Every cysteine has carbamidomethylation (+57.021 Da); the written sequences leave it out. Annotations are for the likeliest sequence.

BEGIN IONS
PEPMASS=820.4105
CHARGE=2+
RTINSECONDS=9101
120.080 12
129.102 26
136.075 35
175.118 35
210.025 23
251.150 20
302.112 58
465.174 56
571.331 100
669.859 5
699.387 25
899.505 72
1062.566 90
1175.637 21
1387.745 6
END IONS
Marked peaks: y6 = 571.331, y10 = 1062.566, y9 = 899.505, b2 = 302.112, b3 = 465.174, imm(Y) = 136.075, y1 = 175.118, y7 = 699.387, y12 2+ = 669.859
Candidate peptides:
#1 WDYLYSLQPGGGKR	0.45
#2 WDYLYSIQPGGGKR	0.45

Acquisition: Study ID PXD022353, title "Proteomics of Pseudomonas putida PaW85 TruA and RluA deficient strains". Taxonomy: Pseudomonas putida KT2440. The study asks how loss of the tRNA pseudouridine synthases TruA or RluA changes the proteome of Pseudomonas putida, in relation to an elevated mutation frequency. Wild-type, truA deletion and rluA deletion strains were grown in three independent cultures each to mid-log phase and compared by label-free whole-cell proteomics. The sample: strain: PaW85 (KT2440 isogenic); material: whole cells; genotype: truA deletion; medium: M9 glucose + casamino acids; time: mid-log phase. Protease used: trypsin. Spectrometer: LTQ Orbitrap XL.